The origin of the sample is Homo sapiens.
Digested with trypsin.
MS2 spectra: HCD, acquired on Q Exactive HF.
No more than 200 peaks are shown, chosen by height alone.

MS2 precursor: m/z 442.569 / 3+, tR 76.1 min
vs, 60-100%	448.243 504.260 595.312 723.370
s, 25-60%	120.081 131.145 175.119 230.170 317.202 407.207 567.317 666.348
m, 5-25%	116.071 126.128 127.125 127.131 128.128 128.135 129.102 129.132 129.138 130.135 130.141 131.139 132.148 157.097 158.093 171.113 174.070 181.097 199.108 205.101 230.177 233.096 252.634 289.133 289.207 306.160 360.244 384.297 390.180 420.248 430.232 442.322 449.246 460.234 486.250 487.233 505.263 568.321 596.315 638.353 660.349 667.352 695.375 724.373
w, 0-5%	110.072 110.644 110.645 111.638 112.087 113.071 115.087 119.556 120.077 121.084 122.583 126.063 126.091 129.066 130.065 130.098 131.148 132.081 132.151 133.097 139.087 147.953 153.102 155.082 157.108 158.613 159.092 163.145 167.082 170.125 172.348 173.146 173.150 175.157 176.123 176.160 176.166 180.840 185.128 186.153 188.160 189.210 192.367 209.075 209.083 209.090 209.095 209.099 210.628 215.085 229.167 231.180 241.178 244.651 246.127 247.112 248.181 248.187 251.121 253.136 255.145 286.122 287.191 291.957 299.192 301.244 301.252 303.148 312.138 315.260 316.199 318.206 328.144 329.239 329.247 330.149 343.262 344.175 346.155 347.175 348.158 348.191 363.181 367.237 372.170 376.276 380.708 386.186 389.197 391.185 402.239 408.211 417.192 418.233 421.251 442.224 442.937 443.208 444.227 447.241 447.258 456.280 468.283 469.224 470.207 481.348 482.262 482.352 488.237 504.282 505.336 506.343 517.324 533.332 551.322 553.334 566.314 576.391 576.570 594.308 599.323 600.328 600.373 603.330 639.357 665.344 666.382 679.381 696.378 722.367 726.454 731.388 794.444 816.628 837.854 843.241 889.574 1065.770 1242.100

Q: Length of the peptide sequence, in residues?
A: Residue count: 10.

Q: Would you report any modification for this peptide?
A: Yes, it bears a TMT 6/10/11-plex tag on the N-terminus.

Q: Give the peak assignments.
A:
m/z 175.119: y1+ +R
m/z 306.160: y2+ +M
m/z 407.207: y3+ +T
m/z 504.260: y4+ +P
m/z 252.634: y4++
m/z 603.330: y5+ +V
m/z 660.349: y6+ +G
m/z 731.388: y7+ +A
m/z 317.202: b1+ +[+229.1629]-S
m/z 448.243: b2+ +M
m/z 595.312: b3+ +F
m/z 666.348: b4+ +A
m/z 723.370: b5+ +G
m/z 157.108: y1-H2O+
m/z 158.093: y1-NH3+
m/z 289.133: y2-NH3+
m/z 389.197: y3-H2O+
m/z 390.180: y3-NH3+
m/z 486.250: y4-H2O+
m/z 487.233: y4-NH3+
m/z 430.232: b2-H2O+
m/z 289.207: a1+
m/z 420.248: a2+
m/z 567.317: a3+
m/z 638.353: a4+
m/z 695.375: a5+
m/z 129.066: internal AG
m/z 129.102: internal GV-CO
m/z 157.097: internal GV
m/z 171.113: internal PT-CO
m/z 181.097: internal PT-H2O
m/z 199.108: internal PT
m/z 205.101: internal TM-CO
m/z 215.085: internal TM-H2O
m/z 233.096: internal TM
m/z 312.138: internal PTM-H2O
m/z 330.149: internal PTM
m/z 112.087: immonium R-NH3
m/z 120.081: immonium F
m/z 230.170: intact tag
m/z 126.128: tag reporter
m/z 127.125: tag reporter
m/z 127.131: tag reporter
m/z 128.128: tag reporter
m/z 128.135: tag reporter
m/z 129.132: tag reporter
m/z 129.138: tag reporter
m/z 130.135: tag reporter
m/z 130.141: tag reporter
m/z 131.139: tag reporter
m/z 131.145: tag reporter
m/z 131.148: tag reporter
m/z 121.084: immonium F 13C
m/z 132.148: tag reporter 13C
m/z 176.123: y1+ 13C
m/z 253.136: y4++ 13C
m/z 318.206: b1+ 13C
m/z 391.185: y3-NH3+ 13C
m/z 408.211: y3+ 13C
m/z 421.251: a2+ 13C
m/z 449.246: b2+ 13C
m/z 488.237: y4-NH3+ 13C
m/z 505.263: y4+ 13C
m/z 568.321: a3+ 13C
m/z 596.315: b3+ 13C
m/z 639.357: a4+ 13C
m/z 667.352: b4+ 13C
m/z 696.378: a5+ 13C
m/z 724.373: b5+ 13C

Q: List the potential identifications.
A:
1. [+229.1629]-SMFAGVPTMR - very strong, 99%